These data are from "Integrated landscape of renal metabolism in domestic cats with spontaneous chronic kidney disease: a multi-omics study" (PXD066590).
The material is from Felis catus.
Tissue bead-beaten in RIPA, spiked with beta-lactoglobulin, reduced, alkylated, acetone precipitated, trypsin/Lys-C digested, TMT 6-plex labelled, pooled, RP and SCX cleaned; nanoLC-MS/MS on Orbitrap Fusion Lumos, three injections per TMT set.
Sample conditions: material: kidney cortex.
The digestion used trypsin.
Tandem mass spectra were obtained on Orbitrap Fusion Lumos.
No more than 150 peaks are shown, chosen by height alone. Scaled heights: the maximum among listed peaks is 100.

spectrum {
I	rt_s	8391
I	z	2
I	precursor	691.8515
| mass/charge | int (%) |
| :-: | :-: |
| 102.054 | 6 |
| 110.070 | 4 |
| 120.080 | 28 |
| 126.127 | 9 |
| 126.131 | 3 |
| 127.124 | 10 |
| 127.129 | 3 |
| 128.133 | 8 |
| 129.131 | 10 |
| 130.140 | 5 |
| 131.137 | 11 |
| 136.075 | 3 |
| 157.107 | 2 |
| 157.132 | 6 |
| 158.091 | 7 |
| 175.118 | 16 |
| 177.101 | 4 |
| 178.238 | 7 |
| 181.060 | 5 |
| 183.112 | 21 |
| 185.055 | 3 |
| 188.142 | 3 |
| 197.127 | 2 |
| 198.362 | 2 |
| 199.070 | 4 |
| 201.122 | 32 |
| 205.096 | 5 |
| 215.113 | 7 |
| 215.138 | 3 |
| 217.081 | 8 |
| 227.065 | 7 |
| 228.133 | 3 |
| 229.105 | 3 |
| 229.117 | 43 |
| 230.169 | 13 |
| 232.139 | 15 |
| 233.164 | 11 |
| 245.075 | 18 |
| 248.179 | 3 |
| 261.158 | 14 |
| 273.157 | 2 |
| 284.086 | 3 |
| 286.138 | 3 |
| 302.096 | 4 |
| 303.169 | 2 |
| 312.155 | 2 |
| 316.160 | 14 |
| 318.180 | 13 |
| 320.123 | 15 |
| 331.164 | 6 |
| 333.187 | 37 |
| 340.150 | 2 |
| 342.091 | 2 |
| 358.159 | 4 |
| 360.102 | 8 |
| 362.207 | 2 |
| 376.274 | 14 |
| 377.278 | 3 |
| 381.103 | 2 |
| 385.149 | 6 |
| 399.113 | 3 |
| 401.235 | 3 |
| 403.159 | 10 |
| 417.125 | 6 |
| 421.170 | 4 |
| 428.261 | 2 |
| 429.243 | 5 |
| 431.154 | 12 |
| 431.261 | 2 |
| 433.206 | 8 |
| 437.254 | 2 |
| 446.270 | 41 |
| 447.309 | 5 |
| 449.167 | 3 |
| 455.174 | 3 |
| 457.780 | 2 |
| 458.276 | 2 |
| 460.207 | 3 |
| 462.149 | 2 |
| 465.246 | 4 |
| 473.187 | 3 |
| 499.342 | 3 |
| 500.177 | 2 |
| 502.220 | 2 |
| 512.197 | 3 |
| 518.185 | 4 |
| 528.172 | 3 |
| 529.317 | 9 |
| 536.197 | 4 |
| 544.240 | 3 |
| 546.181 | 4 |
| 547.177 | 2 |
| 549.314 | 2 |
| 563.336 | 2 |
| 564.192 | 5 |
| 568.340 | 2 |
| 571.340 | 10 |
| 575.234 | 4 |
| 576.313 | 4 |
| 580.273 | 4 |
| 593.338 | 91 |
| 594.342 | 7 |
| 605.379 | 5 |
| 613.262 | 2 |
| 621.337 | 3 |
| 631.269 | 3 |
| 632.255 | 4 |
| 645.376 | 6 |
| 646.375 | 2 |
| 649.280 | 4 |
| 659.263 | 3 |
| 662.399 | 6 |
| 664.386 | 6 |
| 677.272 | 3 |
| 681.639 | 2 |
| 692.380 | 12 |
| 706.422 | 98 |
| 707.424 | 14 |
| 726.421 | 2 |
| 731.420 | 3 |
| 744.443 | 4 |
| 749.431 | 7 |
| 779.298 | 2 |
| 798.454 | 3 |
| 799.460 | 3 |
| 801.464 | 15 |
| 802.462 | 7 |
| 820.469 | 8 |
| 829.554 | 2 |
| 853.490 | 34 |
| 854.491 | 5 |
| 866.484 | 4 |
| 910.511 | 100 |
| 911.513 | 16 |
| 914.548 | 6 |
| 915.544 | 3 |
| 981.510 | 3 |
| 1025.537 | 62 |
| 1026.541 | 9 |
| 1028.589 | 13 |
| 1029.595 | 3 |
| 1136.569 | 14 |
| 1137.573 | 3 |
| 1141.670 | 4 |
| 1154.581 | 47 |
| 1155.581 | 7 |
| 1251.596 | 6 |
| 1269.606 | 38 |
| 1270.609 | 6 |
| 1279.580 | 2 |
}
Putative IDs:
  LDEDGFLFITGR	99%
Chemical formula: C63H95N15O20
Theoretical neutral mass: 1381.6878 Da
Precursor error: +0.5 ppm
Share of listed intensity explained: 73%
Bond coverage: 11 of 11
Taxon: Felis catus
Assigned peaks:
m/z 102.05: Imm-E
m/z 120.08: Imm-F
m/z 126.13: reporter
m/z 126.13: reporter
m/z 127.12: reporter
m/z 127.13: reporter
m/z 128.13: reporter
m/z 129.13: reporter
m/z 130.14: reporter
m/z 131.14: reporter
m/z 157.11: y1-H2O
m/z 158.09: y1-NH3
m/z 175.12: y1
m/z 177.10: internal GF-CO
m/z 197.13: internal IT-H2O
m/z 201.12: a2
m/z 205.10: internal GF
m/z 215.11: y2-NH3
m/z 215.14: internal IT
m/z 217.08: internal DE-CO
m/z 227.07: internal DE-H2O
m/z 229.12: b2
m/z 232.14: y2
m/z 233.16: internal FL-CO
m/z 245.08: internal DE
m/z 261.16: internal FL
m/z 284.09: internal EDG-H2O
m/z 302.10: internal EDG
m/z 316.16: y3-NH3
m/z 318.18: internal GFL
m/z 320.12: internal DGF
m/z 333.19: y3
m/z 340.15: b3-H2O
m/z 342.09: internal DED-H2O
m/z 358.16: b3
m/z 360.10: internal DED
m/z 362.21: internal FIT
m/z 417.13: internal DEDG
m/z 428.26: y4-H2O
m/z 429.24: y4-NH3
m/z 433.21: internal DGFL
m/z 446.27: y4
m/z 449.17: internal EDGF
m/z 455.17: b4-H2O
m/z 465.25: internal GFLF
m/z 473.19: b4
m/z 512.20: b5-H2O
m/z 576.31: y5-NH3
m/z 593.34: y5
m/z 594.34: y5 isotope
m/z 649.28: a6
m/z 659.26: b6-H2O
m/z 677.27: b6
m/z 706.42: y6
m/z 707.42: y6 isotope
m/z 853.49: y7
m/z 854.49: y7 isotope
m/z 910.51: y8
m/z 911.51: y8 isotope
m/z 1025.54: y9
m/z 1026.54: y9 isotope
m/z 1136.57: y10-H2O
m/z 1137.57: y10-H2O isotope
m/z 1154.58: y10
m/z 1155.58: y10 isotope
m/z 1251.60: y11-H2O
m/z 1269.61: y11
m/z 1270.61: y11 isotope